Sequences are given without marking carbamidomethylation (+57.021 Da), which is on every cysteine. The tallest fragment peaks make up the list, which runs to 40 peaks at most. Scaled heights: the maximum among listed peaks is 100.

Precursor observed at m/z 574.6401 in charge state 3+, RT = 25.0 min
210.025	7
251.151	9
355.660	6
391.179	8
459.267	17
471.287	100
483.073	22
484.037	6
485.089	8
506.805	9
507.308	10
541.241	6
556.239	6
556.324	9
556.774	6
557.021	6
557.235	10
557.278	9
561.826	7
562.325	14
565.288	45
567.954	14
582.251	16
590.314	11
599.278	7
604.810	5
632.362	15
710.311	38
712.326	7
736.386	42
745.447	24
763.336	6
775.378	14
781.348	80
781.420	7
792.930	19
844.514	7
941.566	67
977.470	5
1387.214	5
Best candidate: HLDTDQAPVLDELKK
How sure: almost certain, 99%
Precursor error: -0.6 ppm
Matched intensity: 68%
Neutral mass: 1720.898 Da
Order taken from the database: D3-D5, D11-K15
Ions assigned:
251.151,b2
355.660,b6++
391.179,b7++
471.287,y8++
506.805,y9++
507.308,y9++ M+1
561.826,y10-H2O++
562.325,y10-NH3++
582.251,b5
632.362,y5
710.311,b6
736.386,y13++
745.447,y6
763.336,b7-H2O
781.348,b7
792.930,y14++
844.514,y7
941.566,y8
977.470,b9

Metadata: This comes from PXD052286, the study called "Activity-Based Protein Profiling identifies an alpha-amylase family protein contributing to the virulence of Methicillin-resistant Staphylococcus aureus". The biological material was derived from Staphylococcus aureus. Conditions of this sample: strain: USA300 JE2; material: cells; medium: tryptic soy agar with 100 mM MgCl2; time: 24 h growth; extract: streptavidin enrichment of probe-labelled proteins. The protease here was trypsin. The instrument in this experiment was LTQ Orbitrap; ions were fragmented by CID.